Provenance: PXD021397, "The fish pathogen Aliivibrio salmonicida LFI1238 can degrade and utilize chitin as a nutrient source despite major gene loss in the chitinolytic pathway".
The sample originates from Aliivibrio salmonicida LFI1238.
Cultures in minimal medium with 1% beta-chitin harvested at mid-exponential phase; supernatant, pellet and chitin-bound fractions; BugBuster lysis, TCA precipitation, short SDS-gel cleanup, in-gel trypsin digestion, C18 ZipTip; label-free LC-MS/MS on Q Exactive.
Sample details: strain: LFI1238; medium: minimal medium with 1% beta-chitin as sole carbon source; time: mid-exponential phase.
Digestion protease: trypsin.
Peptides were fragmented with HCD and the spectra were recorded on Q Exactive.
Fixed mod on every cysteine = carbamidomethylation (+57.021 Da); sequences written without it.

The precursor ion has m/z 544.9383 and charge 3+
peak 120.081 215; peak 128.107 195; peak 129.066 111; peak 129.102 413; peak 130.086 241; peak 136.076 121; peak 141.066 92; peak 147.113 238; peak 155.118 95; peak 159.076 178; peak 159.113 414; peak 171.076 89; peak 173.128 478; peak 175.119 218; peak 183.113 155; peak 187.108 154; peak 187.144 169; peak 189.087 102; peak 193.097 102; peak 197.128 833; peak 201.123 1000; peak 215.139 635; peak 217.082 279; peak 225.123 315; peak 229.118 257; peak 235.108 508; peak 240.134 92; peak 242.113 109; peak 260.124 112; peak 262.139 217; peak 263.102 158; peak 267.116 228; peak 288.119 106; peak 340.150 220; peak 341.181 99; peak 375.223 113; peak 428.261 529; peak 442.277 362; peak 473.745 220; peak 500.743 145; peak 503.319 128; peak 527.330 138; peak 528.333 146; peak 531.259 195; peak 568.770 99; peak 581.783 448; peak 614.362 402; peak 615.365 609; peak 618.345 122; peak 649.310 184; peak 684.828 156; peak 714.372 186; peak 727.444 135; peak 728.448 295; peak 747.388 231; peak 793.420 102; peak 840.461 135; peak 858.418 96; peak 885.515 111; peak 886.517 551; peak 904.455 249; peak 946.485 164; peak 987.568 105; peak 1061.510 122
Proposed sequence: ELDLTDAQEDKLDK [very strong]
Molecular formula: C68H113N17O29
Theoretical neutral mass: 1631.7890 Da
Matched intensity: 27%
Protein match: Periplasmic protein CpxP (VSAL_I2796, B6EN62)
Taxon: Aliivibrio salmonicida
Neutral mass: 1631.793 Da
Residues the ladder does not order: E1-L4, A7-Q8
Matched peaks:
peak 120.081 215 (?); peak 128.107 195 (?); peak 129.066 111 (?); peak 129.102 413 (y1-H2O+); peak 130.086 241 (y1-NH3+); peak 136.076 121 (?); peak 141.066 92 (?); peak 147.113 238 (y1+); peak 155.118 95 (?); peak 159.076 178 (?); peak 159.113 414 (?); peak 171.076 89 (?); peak 173.128 478 (?); peak 175.119 218 (?); peak 183.113 155 (?); peak 187.108 154 (?); peak 187.144 169 (?); peak 189.087 102 (?); peak 193.097 102 (?); peak 197.128 833 (?); peak 201.123 1000 (?); peak 215.139 635 (a2+); peak 217.082 279 (?); peak 225.123 315 (b2-H2O+); peak 229.118 257 (?); peak 235.108 508 (?); peak 240.134 92 (?); peak 242.113 109 (?); peak 260.124 112 (?); peak 262.139 217 (y2+); peak 263.102 158 (?); peak 267.116 228 (?); peak 288.119 106 (TDA internal); peak 340.150 220 (b3-H2O+); peak 341.181 99 (?); peak 375.223 113 (y3+); peak 428.261 529 (?); peak 442.277 362 (?); peak 473.745 220 (y8++); peak 500.743 145 (?); peak 503.319 128 (y4+); peak 527.330 138 (?); peak 528.333 146 (?); peak 531.259 195 (y9++); peak 568.770 99 (?); peak 581.783 448 (y10++); peak 614.362 402 (?); peak 615.365 609 (?); peak 618.345 122 (y5+); peak 649.310 184 (?); peak 684.828 156 (?); peak 714.372 186 (?); peak 727.444 135 (?); peak 728.448 295 (?); peak 747.388 231 (y6+); peak 793.420 102 (?); peak 840.461 135 (?); peak 858.418 96 (y7-NH3+); peak 885.515 111 (?); peak 886.517 551 (?); peak 904.455 249 (?); peak 946.485 164 (y8+); peak 987.568 105 (?); peak 1061.510 122 (y9+)